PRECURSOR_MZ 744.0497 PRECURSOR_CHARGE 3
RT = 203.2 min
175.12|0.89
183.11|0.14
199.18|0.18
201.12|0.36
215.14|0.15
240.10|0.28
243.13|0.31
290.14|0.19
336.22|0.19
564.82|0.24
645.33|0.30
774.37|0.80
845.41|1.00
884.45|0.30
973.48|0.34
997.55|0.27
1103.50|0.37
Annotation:
- 175.12: y1 +R
- 290.14: y2 +D
- 645.33: y5 +QNL
- 774.37: y6 +E
- 845.41: y7 +A
- 973.48: y8 +Q
- 884.45: b9-18
- 997.55: b10-18
- 199.18: a2
- 183.11: int(LS-18)
- 201.12: int(LS)
- 215.14: int(IE-28)
- 243.13: int(IE)
Proposed peptide: ILGM(ox)GDVLSLIEQAEQNLDR
Confidence: high, 90%
PTMs: oxidation on M4
Molecular formula: C94H160N26O34S
Calculated monoisotopic mass: 2229.1311 Da
Precursor error: -1.7 ppm
Matched intensity: 83%
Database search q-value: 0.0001
Organism: Pseudomonas aeruginosa

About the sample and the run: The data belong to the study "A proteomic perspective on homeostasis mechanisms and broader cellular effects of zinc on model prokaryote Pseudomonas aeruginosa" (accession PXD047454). The sample derives from Pseudomonas aeruginosa PAO1. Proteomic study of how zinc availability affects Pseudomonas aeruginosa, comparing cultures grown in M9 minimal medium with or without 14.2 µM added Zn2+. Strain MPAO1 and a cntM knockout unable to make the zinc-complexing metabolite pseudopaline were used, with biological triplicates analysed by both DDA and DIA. Recorded for this sample: material: cells; medium: M9 minimal medium; time: 16 h (mid-log phase). Digested with trypsin. The mass spectrometer used for acquisition was Q Exactive.